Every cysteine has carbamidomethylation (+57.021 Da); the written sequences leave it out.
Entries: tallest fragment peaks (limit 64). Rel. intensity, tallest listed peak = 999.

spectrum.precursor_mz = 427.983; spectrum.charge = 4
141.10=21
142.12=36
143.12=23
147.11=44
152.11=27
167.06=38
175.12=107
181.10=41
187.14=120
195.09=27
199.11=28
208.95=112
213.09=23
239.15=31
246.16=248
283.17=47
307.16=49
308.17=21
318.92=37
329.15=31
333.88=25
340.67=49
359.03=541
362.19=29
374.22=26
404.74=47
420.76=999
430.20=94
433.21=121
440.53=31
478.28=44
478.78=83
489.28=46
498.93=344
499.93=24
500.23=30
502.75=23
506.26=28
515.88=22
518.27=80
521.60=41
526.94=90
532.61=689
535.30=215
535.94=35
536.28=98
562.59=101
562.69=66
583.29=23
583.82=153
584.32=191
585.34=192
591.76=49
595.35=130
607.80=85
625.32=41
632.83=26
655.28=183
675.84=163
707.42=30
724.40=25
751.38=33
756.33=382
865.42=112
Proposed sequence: LTGRDPNDVRPIQ(+0.98)AR
Probability correct: 0.99
Taxon: Homo sapiens
Order not shown by the fragments: G3-D5, V9-R10, P11-Q13
Peaks accounted for:
420.76: y7++
532.61: y14+++
498.93: y13+++
246.16: y2
535.30: y9++
585.34: y5
583.82: y10++
187.14: a2
175.12: y1
430.20: internal-TGRD
478.28: y8++
632.83: y11-NH3++
213.09: internal-DP

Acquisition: This sample is of Homo sapiens origin. Sample conditions: strain: NB4; material: cells; medium: RPMI-1640; method: label-free nanoLC-MS/MS, Q Exactive, Top10 HCD. Digestion of the proteins employed trypsin. MS2 fragmentation method: HCD.